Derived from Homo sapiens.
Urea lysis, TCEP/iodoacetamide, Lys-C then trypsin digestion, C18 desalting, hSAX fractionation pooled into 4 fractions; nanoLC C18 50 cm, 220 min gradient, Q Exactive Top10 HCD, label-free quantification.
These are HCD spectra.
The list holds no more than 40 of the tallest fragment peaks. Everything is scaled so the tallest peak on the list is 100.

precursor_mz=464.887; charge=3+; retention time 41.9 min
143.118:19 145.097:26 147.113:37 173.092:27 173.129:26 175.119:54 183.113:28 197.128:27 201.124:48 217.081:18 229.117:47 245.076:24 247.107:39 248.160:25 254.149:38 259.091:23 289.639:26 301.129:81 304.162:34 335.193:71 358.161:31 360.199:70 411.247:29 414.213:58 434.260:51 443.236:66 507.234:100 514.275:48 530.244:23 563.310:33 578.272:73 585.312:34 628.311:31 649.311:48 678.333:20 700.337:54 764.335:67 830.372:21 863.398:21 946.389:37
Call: ATVEEVDAAM[Oxidation]NAR
How sure: 0.99
Molecular formula: C55H93N17O23S; Monoisotopic mass: 1391.6351 Da; Matched intensity: 49%; Bonds covered: 8 of 12; Precursor neutral mass: 1391.639 Da; Order taken from the database: A1-T2, V3-E5, N11-A12
Fragment annotation: y4 at 507.234, y5 at 578.272, y3 at 360.199, y7 at 764.335, y4-CH4SO at 443.236, y1 at 175.119, y7-CH4SO at 700.337, y5-CH4SO at 514.275, y6 at 649.311, b3-H2O at 254.149, y6-CH4SO at 585.312, internal VEE at 358.161, b2 at 173.092, y5(2+) at 289.639, a2 at 145.097, b5 at 530.244, y8 at 863.398